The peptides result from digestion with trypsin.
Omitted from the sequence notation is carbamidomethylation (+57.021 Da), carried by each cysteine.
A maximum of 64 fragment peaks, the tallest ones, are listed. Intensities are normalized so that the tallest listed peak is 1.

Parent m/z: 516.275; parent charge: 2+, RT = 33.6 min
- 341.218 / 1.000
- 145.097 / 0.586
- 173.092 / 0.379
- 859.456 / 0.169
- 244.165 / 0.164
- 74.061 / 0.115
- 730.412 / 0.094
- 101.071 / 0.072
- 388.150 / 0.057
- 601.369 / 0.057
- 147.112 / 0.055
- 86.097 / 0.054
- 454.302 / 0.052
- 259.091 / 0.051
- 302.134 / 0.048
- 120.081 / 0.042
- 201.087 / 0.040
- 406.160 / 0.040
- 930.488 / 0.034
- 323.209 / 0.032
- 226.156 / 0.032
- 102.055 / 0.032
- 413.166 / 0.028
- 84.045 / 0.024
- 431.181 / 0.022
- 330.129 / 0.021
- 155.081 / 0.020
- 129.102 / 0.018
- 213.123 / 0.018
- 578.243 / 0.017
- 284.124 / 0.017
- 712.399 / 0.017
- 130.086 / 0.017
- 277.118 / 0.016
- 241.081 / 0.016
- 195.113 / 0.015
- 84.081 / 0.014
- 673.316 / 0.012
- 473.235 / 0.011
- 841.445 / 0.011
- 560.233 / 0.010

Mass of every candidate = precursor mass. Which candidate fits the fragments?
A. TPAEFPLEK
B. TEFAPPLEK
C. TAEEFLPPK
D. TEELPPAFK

C. In terms of matched b and y ions, the counts are 2 for A, 2 for B, 12 for C and 2 for D.

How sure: 99%
What each peak is: 147.112 -> y1, 244.165 -> y2, 341.218 -> y3, 454.302 -> y4, 601.369 -> y5, 730.412 -> y6, 859.456 -> y7, 930.488 -> y8, 173.092 -> b2, 302.134 -> b3, 431.181 -> b4, 578.243 -> b5, 129.102 -> y1-18, 130.086 -> y1-17, 226.156 -> y2-18, 323.209 -> y3-18, 712.399 -> y6-18, 841.445 -> y7-18, 155.081 -> b2-18, 284.124 -> b3-18, 413.166 -> b4-18, 560.233 -> b5-18, 673.316 -> b6-18, 74.061 -> a1, 145.097 -> a2, 195.113 -> int. PP, 201.087 -> int. AE, 241.081 -> int. EE-18, 259.091 -> int. EE, 277.118 -> int. EF, 330.129 -> int. AEE, 388.150 -> int. EEF-18, 406.160 -> int. EEF, 84.045 -> immonium E-18, 84.081 -> immonium K-17, 86.097 -> immonium L/I, 102.055 -> immonium E, 120.081 -> immonium F